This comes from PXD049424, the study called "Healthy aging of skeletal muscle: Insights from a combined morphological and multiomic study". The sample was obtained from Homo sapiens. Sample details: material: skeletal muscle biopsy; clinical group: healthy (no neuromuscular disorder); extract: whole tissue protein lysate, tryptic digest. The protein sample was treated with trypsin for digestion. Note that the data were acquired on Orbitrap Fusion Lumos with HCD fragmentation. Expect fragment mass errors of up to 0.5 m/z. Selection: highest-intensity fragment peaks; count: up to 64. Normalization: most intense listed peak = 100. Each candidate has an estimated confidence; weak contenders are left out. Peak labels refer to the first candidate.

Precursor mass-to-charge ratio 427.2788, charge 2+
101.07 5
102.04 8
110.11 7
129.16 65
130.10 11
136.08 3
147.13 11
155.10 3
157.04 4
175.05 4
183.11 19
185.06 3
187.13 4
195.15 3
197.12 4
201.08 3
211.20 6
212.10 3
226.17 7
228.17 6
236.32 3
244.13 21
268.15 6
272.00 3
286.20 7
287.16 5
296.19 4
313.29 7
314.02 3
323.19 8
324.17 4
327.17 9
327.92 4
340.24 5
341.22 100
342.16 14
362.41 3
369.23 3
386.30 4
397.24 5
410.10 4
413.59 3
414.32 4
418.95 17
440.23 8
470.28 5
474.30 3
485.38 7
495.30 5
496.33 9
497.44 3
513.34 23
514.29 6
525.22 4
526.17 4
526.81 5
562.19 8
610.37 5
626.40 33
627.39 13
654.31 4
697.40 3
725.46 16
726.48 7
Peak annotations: 147.13: y(1) +K; 244.13: y(2) +P; 341.22: y(3) +P; 440.23: y(4) +V; 626.40: y(6) +SV; 725.46: y(7) +V; 228.17: b(2) +KV; 414.32: b(4) +SV; 513.34: b(5) +V; 610.37: b(6) +P; 129.16: y(1)-H2O; 226.17: y(2)-H2O; 323.19: y(3)-H2O; 211.20: b(2)-NH3; 397.24: b(4)-NH3; 495.30: b(5)-H2O; 496.33: b(5)-NH3; 101.07: a(1); 386.30: a(4); 485.38: a(5); 497.44: b(5)-NH3 isotope; 514.29: b(5) isotope; 627.39: y(6) isotope; 726.48: y(7) isotope
Leading candidate: KVSVVPPK (very strong, 99%)
Modified residues: none
Molecular formula: C40H72N10O10
Theoretical neutral mass: 852.5433 Da
Error: -0.3 ppm
Bonds covered: 6 of 7
Order not fixed by the main ion series: S3-V4